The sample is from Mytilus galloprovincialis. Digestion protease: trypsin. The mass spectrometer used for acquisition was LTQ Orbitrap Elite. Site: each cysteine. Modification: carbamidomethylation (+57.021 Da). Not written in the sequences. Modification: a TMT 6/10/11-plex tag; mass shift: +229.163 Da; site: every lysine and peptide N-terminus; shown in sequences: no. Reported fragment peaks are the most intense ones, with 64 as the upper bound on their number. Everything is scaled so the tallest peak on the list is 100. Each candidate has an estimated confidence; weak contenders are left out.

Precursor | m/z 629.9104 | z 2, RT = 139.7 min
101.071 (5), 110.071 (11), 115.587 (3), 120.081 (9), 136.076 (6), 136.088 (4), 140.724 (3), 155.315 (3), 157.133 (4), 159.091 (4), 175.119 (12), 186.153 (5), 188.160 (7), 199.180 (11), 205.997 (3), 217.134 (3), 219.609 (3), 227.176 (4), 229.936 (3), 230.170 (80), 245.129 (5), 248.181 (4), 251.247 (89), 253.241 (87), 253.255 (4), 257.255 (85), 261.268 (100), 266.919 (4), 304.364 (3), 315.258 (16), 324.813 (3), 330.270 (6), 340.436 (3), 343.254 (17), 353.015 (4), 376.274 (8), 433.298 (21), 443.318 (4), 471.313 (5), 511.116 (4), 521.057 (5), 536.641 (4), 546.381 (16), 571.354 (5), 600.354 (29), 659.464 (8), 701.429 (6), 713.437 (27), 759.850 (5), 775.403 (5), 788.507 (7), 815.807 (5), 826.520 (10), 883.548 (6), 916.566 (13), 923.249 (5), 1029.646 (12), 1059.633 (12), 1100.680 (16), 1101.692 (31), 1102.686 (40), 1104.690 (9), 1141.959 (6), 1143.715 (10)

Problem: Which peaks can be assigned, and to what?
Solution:
230.170 whole tag
600.354 b3+
713.437 b4+
433.298 y2+
343.254 b1+
546.381 y3+
315.258 a1+
916.566 y6+
826.520 b5+
376.274 y1+
659.464 y4+
788.507 y5+
883.548 b6+
471.313 b2+
101.071 imm(Q)
443.318 a2+

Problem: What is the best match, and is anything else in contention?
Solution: LQEILGK [99%]

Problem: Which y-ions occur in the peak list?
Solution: y1, y2, y3, y4, y5 and y6.

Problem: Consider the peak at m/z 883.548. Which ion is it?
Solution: Identity of m/z 883.548: b6+ - the first 6 residues (LQEILG), charge 1+.

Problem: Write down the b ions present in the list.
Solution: b1, b2, b3, b4, b5 and b6.